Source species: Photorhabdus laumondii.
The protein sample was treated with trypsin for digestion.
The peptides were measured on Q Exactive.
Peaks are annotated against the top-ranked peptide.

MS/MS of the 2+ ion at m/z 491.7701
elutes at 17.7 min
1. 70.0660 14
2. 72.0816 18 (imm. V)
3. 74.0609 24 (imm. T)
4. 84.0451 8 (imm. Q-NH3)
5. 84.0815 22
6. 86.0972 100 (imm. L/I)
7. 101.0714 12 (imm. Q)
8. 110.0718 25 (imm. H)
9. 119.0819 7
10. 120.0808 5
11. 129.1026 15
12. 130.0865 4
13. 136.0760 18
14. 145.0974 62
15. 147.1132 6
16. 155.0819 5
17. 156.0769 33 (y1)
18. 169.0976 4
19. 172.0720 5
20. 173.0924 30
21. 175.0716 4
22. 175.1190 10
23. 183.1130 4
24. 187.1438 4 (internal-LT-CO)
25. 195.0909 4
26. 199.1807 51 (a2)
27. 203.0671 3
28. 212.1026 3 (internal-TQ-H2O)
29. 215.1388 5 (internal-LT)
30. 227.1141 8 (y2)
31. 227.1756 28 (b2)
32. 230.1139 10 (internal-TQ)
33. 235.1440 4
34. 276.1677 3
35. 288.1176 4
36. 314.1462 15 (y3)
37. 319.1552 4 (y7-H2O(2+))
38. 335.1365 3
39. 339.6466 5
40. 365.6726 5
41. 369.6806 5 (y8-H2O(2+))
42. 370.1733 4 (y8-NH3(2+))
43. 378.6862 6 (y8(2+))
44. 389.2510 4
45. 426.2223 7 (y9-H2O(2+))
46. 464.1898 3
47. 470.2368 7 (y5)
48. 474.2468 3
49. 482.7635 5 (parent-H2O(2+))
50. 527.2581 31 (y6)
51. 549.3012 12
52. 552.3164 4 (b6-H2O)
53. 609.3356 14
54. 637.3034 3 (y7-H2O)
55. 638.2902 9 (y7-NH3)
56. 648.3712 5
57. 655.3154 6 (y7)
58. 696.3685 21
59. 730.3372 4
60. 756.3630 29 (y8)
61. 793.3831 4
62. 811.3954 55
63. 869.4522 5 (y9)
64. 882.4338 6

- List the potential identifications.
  {"ILTQGGVSAH": "99%"}